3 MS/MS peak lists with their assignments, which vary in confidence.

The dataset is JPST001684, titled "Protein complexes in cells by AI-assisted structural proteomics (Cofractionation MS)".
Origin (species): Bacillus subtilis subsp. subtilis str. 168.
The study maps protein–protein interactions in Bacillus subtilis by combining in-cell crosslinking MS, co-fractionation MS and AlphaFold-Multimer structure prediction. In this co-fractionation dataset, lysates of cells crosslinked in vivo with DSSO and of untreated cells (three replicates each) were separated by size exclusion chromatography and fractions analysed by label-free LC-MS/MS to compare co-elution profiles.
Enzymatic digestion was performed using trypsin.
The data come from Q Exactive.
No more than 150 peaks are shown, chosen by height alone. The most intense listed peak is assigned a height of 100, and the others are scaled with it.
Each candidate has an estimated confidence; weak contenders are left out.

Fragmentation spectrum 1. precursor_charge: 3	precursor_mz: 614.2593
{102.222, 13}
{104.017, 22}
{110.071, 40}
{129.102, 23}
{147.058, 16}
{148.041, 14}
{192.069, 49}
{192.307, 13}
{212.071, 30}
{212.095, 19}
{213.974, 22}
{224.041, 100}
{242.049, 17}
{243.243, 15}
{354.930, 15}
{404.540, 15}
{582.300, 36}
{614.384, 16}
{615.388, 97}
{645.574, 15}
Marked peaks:
Imm-H: 110.071
y4: 582.300
First choice: EDPSC[+71.0371]AVDM[+15.9949]SHPFYR
Estimated probability: 60%
Lower-ranked matches: other (40%)
Precursor neutral mass: 1839.756 Da

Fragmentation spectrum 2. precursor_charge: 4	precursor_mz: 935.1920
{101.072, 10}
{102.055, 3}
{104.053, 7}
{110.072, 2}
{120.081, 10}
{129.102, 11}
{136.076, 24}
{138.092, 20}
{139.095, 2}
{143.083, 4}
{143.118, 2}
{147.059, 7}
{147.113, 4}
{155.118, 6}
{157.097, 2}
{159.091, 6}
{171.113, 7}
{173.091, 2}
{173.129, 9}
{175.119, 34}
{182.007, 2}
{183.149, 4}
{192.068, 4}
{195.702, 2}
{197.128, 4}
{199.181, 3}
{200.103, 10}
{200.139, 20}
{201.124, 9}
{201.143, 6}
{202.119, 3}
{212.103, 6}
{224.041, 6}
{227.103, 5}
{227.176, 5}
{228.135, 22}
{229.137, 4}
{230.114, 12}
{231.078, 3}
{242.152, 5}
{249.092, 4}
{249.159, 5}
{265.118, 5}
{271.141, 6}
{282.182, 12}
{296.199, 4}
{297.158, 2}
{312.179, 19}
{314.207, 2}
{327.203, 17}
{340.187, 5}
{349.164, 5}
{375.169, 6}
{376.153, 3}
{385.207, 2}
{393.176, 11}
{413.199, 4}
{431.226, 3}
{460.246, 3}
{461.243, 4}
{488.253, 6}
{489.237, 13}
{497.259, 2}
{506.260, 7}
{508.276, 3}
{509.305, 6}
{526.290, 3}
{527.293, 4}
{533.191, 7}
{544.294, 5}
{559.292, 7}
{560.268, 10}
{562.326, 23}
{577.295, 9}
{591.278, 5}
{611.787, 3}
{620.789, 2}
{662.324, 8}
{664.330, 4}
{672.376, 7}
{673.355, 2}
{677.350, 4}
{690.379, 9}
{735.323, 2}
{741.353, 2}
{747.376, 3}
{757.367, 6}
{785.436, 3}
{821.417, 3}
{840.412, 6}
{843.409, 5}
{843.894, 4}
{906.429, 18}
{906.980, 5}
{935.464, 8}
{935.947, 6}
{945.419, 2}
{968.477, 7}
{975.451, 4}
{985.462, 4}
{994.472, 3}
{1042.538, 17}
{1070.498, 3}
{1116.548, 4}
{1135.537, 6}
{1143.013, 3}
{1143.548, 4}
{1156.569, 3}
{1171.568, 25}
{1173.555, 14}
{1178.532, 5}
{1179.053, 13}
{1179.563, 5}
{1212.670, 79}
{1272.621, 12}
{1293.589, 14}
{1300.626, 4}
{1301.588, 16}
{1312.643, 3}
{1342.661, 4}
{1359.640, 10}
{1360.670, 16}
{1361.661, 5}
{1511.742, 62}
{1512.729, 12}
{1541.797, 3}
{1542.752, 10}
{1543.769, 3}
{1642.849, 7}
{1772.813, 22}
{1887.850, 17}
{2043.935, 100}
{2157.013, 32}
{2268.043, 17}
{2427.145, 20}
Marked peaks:
a1: 101.072
Imm-E: 102.055
Imm-M: 104.053
Imm-H: 110.072
Imm-F: 120.081
internal-GV-CO: 129.102
Imm-Y: 136.076
internal-AA: 143.083
internal-LG-CO: 143.118
internal-GV: 157.097
internal-LG: 171.113
internal-TA: 173.091
y1: 175.119
internal-AQ: 200.103
a2: 202.119
b2-H2O: 212.103
b2: 230.114
internal-M[+15.9949]T-H2O: 231.078
internal-QI: 242.152
internal-M[+15.9949]T: 249.092
internal-TY: 265.118
internal-AAQ: 271.141
y2: 312.179
internal-PIE: 340.187
b3-H2O: 375.169
b3-NH3: 376.153
internal-IGVD: 385.207
b3: 393.176
b4-H2O: 488.253
b4-NH3: 489.237
b4: 506.260
b5-H2O: 559.292
b5-NH3: 560.268
y4: 562.326
b5: 577.295
b6-H2O: 672.376
b6-NH3: 673.355
y5: 677.350
b6: 690.379
y12-H2O++: 747.376
y6: 840.412
y13++: 843.409
y7: 968.477
b9-NH3: 975.451
y16-NH3++: 985.462
y18-NH3++: 1070.498
b12-H2O: 1293.589
y10: 1301.588
y12: 1511.742
y14: 1772.813
y15: 1887.850
y17: 2043.935
y18: 2157.013
y19-NH3: 2268.043
y21: 2427.145
First choice: QTYIALGNMM[+15.9949]TAAAQIGVDSC[+71.0371]PIEGFQYDHIHR
Estimated probability: 70%
Lower-ranked matches: QTYIALGNM[+15.9949]MTAAAQIGVDSC[+71.0371]PIEGFQYDHIHR (15%)
The site of the modification is ambiguous.
From protein: Putative NAD(P)H nitroreductase YfkO (yfkO, O34475)
Precursor neutral mass: 3736.739 Da

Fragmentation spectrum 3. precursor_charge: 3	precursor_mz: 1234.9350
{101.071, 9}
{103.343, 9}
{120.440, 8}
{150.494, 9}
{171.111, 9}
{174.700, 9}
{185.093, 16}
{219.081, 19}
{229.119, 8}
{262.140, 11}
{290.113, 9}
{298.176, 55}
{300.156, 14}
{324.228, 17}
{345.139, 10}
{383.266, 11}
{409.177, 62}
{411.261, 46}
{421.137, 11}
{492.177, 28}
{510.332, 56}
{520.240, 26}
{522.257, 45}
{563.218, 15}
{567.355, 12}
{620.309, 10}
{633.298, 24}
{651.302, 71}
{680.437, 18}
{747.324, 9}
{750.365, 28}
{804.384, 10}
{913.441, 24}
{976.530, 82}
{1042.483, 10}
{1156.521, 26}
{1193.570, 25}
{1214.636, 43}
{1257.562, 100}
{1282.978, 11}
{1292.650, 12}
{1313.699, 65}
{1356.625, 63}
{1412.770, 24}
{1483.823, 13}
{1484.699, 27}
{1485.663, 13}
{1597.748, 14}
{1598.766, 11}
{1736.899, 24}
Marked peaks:
Imm-Q: 101.071
internal-GL: 171.111
b2: 185.093
internal-AM(ox): 219.081
internal-VE: 229.119
y2: 262.140
b3: 298.176
internal-PLL: 324.228
internal-TNE: 345.139
a4: 383.266
y3: 409.177
b4: 411.261
b5: 510.332
y4: 522.257
b6: 567.355
y5-H2O: 633.298
y5: 651.302
b7: 680.437
y6: 750.365
y7: 913.441
y8: 1042.483
y9: 1156.521
y10-CH4SO: 1193.570
b12: 1214.636
y10: 1257.562
b13: 1313.699
y11: 1356.625
b14: 1412.770
b15: 1483.823
y12: 1484.699
y13: 1597.748
First choice: SPLLVGLGDTFNVVASDAMAM(ox)LQVTNEYVELM(ox)DK
Estimated probability: 55%
Lower-ranked matches: SPLLVGLGDTFNVVASDAM(ox)AMLQVTNEYVELM(ox)DK (40%)
The site of the modification is ambiguous.
From protein: Glutamine--fructose-6-phosphate aminotransferase [isomerizing] (glmS, P0CI73)
Precursor neutral mass: 3701.783 Da